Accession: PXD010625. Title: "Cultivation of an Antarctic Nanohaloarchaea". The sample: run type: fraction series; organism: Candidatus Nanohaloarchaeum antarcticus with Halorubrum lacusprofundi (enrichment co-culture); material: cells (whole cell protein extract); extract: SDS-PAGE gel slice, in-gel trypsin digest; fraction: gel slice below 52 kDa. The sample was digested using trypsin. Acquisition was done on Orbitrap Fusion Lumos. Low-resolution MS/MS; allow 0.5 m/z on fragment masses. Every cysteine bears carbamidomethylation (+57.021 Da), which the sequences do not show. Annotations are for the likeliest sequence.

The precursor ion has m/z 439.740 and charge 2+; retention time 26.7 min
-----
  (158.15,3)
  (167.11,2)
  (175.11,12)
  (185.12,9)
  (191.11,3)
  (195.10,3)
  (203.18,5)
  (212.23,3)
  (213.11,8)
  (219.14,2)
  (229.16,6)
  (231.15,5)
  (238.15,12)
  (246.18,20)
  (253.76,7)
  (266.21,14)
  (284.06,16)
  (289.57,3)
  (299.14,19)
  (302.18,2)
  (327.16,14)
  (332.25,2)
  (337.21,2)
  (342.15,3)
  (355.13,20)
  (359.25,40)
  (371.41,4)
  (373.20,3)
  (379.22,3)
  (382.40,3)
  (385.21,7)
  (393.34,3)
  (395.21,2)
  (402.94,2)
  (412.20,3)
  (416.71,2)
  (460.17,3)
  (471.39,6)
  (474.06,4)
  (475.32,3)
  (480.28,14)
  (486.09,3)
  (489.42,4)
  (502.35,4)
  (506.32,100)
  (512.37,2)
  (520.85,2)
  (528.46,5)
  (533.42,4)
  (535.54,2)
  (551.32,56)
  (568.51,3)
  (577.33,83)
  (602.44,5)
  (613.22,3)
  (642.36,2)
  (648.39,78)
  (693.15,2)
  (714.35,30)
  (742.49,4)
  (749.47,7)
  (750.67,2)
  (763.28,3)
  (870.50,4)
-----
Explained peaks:
y1-NH3	158.15
y1	175.11
a2	203.18
b2-H2O	213.11
y2-NH3	229.16
b2	231.15
y2	246.18
b3-H2O	284.06
b3	302.18
b4-H2O	355.13
y3	359.25
b4	373.20
y4	506.32
y5	577.33
y6	648.39
y7	749.47
Peptide call: ETAAFIAR
Match probability: 0.99
Next best: none
Chemical formula: C39H63N11O12 | Monoisotopic mass: 877.4658 Da | Explained intensity: 58% | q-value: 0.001 | Observed mass: 877.465 Da | Order not fixed by the main ion series: none